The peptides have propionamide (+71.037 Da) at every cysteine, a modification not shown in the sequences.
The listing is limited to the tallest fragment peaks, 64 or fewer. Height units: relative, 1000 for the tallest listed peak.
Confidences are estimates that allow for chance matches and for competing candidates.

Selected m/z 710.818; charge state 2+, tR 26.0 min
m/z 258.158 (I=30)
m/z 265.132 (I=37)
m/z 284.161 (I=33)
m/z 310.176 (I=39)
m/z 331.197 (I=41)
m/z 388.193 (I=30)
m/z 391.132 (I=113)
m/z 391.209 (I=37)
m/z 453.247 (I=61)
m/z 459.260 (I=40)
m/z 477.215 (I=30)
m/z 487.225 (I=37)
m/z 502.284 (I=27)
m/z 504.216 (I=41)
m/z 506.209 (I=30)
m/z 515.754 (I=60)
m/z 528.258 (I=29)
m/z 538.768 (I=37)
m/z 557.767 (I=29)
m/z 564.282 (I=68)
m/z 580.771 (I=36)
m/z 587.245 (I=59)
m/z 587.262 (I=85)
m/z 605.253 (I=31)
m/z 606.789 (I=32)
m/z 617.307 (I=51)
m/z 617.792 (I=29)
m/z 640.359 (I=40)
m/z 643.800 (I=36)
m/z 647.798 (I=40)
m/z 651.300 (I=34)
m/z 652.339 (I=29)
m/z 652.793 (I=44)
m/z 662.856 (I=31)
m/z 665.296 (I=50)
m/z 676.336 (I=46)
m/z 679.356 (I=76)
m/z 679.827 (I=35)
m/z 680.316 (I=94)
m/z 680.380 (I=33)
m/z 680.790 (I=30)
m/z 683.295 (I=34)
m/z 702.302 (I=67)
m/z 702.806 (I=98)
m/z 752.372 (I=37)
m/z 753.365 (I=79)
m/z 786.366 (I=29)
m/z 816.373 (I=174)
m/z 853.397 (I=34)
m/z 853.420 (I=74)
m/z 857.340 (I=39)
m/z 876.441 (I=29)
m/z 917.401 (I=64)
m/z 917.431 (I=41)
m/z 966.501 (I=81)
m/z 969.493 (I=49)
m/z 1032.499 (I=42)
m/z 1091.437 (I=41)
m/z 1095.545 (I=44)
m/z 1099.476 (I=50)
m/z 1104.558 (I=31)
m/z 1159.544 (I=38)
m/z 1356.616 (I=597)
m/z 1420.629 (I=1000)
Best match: CSELTHDLEM(+15.99)R [99%]
Intensity explained: 48%
Bond coverage: 6 of 10
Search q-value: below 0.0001
Protein: Coiled-coil domain-containing 92B (CCDC92B, A0A8I5KY20)
Order not shown by the fragments: C1-S2, H6-D7, L8-E9, M10-R11
Annotated peaks: 258.16 y(2)-CH4SO, 391.13 b(3), 504.22 b(4), 515.75 y(8) 2+, 564.28 y(4), 587.25 b(5)-H2O, 605.25 b(5), 702.30 prec-NH3 2+, 702.81 prec-NH3 2+ isotope, 752.37 y(6)-CH4SO, 816.37 y(6), 853.42 y(7)-CH4SO, 857.34 b(7), 917.40 y(7), 966.50 y(8)-CH4SO, 1095.55 y(9)-CH4SO, 1099.48 b(9), 1159.54 y(9), 1420.63 prec

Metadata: Biological source: Homo sapiens. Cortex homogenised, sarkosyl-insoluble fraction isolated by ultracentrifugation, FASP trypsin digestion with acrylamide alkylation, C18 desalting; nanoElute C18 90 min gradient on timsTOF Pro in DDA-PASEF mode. Recorded for this sample: material: cerebral cortex; clinical group: chronic traumatic encephalopathy; extract: sarkosyl-insoluble fraction. Enzyme used for proteolysis: trypsin. MS used: timsTOF Pro.